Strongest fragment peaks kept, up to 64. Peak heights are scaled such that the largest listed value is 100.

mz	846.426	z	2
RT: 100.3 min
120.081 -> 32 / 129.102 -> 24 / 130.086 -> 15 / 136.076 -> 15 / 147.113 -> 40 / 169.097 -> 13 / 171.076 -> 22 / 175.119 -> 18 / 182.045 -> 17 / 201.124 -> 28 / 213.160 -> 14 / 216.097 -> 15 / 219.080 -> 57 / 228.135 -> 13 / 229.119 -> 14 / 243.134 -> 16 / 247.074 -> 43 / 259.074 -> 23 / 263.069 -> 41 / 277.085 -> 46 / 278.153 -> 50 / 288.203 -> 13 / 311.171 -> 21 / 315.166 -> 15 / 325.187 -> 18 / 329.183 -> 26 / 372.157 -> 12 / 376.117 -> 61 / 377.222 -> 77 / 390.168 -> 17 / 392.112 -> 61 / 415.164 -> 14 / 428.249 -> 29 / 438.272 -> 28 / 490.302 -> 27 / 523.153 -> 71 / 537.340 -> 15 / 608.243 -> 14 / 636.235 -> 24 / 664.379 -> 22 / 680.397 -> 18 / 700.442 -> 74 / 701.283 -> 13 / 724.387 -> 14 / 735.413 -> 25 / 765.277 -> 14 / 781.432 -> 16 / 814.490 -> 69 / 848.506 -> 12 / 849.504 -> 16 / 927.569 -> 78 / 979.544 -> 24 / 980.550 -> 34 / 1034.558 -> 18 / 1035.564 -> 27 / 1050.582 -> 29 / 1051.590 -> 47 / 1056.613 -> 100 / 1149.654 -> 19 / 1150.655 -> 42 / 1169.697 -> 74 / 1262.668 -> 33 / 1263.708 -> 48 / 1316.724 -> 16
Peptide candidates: {"DMEM(ox)LEINPLIVMK": "80%", "DM(ox)EMLEINPLIVMK": "15%"}
These differ only in where the modification sits.
Protein's organism: Paracoccus denitrificans
Annotated peaks for the first candidate:
129.102: y1-H2O
130.086: y1-NH3
147.113: y1
213.160: internal IV
219.080: a2
228.135: internal IN
243.134: internal LE
247.074: b2
259.074: internal EM(ox)-H2O
277.085: internal EM(ox)
278.153: y2
325.187: internal INP
372.157: internal EM(ox)L-H2O
376.117: b3
377.222: y3
390.168: internal EM(ox)L
438.272: internal INPL
490.302: y4
523.153: b4
608.243: a5
636.235: b5
700.442: y6
701.283: b6-CH4SO
765.277: b6
814.490: y7
927.569: y8
1056.613: y9
1169.697: y10
1316.724: y11

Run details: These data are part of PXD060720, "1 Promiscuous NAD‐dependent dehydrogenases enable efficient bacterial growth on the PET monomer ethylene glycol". Sample species: Paracoccus denitrificans SD1. Recorded for this sample: material: cells. Digestion of the proteins employed trypsin. The mass spectrometer used was Orbitrap Exploris 480, with HCD as the fragmentation method.